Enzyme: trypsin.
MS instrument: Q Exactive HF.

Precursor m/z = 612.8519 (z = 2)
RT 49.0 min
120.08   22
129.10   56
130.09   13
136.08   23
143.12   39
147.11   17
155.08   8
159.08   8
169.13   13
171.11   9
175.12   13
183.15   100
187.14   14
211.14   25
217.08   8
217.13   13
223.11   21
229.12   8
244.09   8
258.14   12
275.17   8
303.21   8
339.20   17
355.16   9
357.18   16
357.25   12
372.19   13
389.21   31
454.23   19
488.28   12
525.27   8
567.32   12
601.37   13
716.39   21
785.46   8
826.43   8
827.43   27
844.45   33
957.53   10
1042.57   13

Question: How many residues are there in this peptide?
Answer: The peptide has 11 residues.

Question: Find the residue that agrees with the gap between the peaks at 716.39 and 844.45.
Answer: The match is glutamine (Q): gap 128.06, residue mass 128.06.

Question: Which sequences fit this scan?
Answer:
- GIPIQDLVNQK	0.99

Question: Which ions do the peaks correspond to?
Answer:
- 129.10: y1-H2O
- 130.09: y1-NH3
- 143.12: a2
- 147.11: y1
- 171.11: b2
- 258.14: y2-NH3
- 275.17: y2
- 339.20: int PIQ
- 357.18: int IQD
- 372.19: y3-NH3
- 389.21: y3
- 454.23: int PIQD
- 488.28: y4
- 567.32: int PIQDL
- 601.37: y5
- 716.39: y6
- 826.43: y7-H2O
- 827.43: y7-NH3
- 844.45: y7
- 957.53: y8

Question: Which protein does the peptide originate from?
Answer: Hydrophobin (AFUB_057130, B0Y4B1, Aspergillus fumigatus), residues 116 to 126.

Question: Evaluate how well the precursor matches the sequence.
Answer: The m/z should be 612.8510 in theory, so the error is +1.5 ppm.